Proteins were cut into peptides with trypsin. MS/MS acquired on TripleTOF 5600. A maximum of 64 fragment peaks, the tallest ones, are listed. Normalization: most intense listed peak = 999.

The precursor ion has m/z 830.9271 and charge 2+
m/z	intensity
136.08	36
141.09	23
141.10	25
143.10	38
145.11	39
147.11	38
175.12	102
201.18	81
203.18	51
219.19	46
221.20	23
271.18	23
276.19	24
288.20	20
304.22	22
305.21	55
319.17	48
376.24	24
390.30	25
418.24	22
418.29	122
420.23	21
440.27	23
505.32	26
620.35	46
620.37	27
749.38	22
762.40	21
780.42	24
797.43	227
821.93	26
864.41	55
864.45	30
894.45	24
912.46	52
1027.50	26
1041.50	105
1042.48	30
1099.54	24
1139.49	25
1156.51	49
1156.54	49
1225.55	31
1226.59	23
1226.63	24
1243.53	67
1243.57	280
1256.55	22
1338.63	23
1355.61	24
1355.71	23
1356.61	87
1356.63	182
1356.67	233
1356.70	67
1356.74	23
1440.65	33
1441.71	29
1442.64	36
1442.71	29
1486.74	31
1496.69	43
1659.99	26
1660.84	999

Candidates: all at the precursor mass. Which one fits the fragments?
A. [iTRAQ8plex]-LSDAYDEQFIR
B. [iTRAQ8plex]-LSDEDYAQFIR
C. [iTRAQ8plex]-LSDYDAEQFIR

The answer is [iTRAQ8plex]-LSDEDYAQFIR, option B. b and y ion matches: 10 for A, 14 for B and 10 for C.

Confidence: near certain, 99%
Annotation: 136.08 imm Y, 175.12 y1, 271.18 y2-NH3, 288.20 y2, 305.21 whole tag, 390.30 a1, 418.24 y3-NH3, 418.29 b1, 505.32 b2, 620.35 b3, 780.42 y6-NH3, 797.43 y6, 821.93 prec-H2O^2, 864.41 b5, 894.45 y7-H2O, 912.46 y7, 1027.50 b6, 1041.50 y8, 1139.49 y9-NH3, 1156.51 y9, 1225.55 y10-H2O, 1226.59 b8, 1243.57 y10, 1356.63 b9-NH3, 1486.74 b10, 1660.84 prec